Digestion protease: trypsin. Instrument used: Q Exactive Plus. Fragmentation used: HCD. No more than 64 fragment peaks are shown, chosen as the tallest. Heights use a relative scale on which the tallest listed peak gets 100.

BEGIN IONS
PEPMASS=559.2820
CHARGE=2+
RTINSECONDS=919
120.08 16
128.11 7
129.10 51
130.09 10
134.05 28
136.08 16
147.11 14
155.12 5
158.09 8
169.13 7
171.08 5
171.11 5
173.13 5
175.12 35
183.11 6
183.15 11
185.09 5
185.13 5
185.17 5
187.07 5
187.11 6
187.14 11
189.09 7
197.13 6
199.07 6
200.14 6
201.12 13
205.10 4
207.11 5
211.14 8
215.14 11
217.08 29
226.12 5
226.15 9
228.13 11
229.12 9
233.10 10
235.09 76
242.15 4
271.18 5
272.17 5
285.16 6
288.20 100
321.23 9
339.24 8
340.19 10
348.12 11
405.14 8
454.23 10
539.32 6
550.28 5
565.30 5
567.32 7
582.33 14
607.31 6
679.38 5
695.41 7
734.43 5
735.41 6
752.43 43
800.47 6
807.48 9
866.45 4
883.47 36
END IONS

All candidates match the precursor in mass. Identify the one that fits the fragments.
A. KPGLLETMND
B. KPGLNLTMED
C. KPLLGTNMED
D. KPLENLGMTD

Answer: D (KPLENLGMTD).

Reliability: 99%
Peak assignments:
| m/z | ion |
|---|---|
| 235.09 | y2 |
| 752.43 | b7 |
| 883.47 | b8 |
| 217.08 | y2-18 |
| 134.05 | y1 |
| 582.33 | b5 |
| 348.12 | y3-18 |
| 454.23 | int PLEN |
| 340.19 | int PLE |
| 226.15 | b2 |
| 321.23 | b3-18 |
| 405.14 | y4-18 |
| 339.24 | b3 |
| 567.32 | int PLENL |
| 695.41 | b6 |
| 735.41 | b7-17 |
| 285.16 | int NLG |
| 550.28 | precursor-18^2 |
| 734.43 | b7-18 |
| 565.30 | b5-17 |
| 866.45 | b8-17 |